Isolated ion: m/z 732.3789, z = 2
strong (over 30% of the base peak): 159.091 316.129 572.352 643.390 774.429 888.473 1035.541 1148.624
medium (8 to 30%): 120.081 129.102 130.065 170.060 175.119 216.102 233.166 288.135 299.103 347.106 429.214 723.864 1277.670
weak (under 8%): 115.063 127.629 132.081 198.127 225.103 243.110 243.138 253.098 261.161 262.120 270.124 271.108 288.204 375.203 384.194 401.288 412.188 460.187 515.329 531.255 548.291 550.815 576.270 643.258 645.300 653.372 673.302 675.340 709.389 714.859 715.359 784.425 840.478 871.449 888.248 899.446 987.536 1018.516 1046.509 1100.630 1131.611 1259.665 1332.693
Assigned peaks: 316.129 = b2, 1148.624 = y10, 1035.541 = y9, 888.473 = y8, 643.390 = y6, 774.429 = y7, 572.352 = y5, 159.091 = imm W, 288.135 = a2, 429.214 = b3, 1277.670 = y11, 723.864 = parent-NH3²⁺, 120.081 = imm F, 175.119 = y1, 233.166 = internal LF-CO, 288.204 = y2, 871.449 = y8-NH3, 673.302 = b5-NH3, 1018.516 = y9-NH3, 515.329 = y4, 1259.665 = y11-H2O, 375.203 = internal LFN, 261.161 = internal LF, 262.120 = internal FN, 243.110 = internal AGN, 401.288 = y3
Sequences that fit:
1. WELFNMAGNIIR (0.99)
Molecular formula: C67H102N18O17S
Bond coverage: 11 of 11
Protein match: Conserved repeat domain protein (Celly_3091, F0RDG6)
Species: Cellulophaga lytica
Stretches of unproven order: none

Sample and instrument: Species listed for the study: Cellulophaga lytica and Pseudosulfitobacter pseudonitzschiae. Experimental condition: material: cells from agar colonies; medium: RMAR agar (1.2% agar). Protease for the digest: trypsin. Spectra were recorded on Orbitrap Exploris 480 using HCD fragmentation.